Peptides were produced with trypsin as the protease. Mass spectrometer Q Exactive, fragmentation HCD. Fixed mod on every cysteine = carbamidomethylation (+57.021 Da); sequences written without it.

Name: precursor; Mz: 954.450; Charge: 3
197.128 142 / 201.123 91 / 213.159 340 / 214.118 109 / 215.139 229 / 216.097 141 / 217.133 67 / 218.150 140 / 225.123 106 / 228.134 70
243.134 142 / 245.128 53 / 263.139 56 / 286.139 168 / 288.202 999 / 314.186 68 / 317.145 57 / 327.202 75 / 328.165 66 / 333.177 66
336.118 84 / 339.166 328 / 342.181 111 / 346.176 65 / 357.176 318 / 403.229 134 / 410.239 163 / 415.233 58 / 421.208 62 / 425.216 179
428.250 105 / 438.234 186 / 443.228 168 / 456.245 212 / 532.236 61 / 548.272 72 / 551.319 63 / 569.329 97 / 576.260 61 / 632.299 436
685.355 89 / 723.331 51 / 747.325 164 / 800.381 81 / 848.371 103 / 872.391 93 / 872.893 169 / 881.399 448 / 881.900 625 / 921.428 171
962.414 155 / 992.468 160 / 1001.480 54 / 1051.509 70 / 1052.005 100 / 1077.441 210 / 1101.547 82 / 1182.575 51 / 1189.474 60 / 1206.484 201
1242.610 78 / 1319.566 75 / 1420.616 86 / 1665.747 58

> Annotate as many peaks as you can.
288.202 (y2 +IR); 403.229 (y3 +D); 632.299 (y6 +GGD); 747.325 (y7 +D); 848.371 (y8 +T); 962.414 (y9 +N); 1077.441 (y10 +D); 1206.484 (y11 +E); 1319.566 (y12 +I); 1420.616 (y13 +T); 881.399 (y16^2 +PPF); 243.134 (b2 +EL); 357.176 (b3 +N); 456.245 (b4 +V); 569.329 (b5 +L); 872.391 (y16-H2O^2); 872.893 (y16-NH3^2); 225.123 (b2-H2O); 339.166 (b3-H2O); 438.234 (b4-H2O); 551.319 (b5-H2O); 215.139 (a2); 428.250 (a4); 201.123 (int LS); 213.159 (int VL); 214.118 (int NV); 216.097 (int SQ); 217.133 (int PF-CO); 228.134 (int LN); 245.128 (int PF); 317.145 (int SQT); 327.202 (int LNV); 328.165 (int PFT-H2O); 342.181 (int PPF); 346.176 (int PFT); 443.228 (int TPPF); 685.355 (int PPFTIE); 881.900 (y16^2+i)

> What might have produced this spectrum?
- ELNVLSQSQTPPFTIEDNTDGGDDIR: almost certain, 99%

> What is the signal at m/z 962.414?
The signal at m/z 962.414 corresponds to y9, namely the last 9 residues (NTDGGDDIR), charge 1+.

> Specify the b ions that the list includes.
b2, b3, b4 and b5.

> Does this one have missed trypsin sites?
Zero missed sites.

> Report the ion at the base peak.
At m/z 288.202 the ion is y2, which denotes the last 2 residues (IR), charge 1+.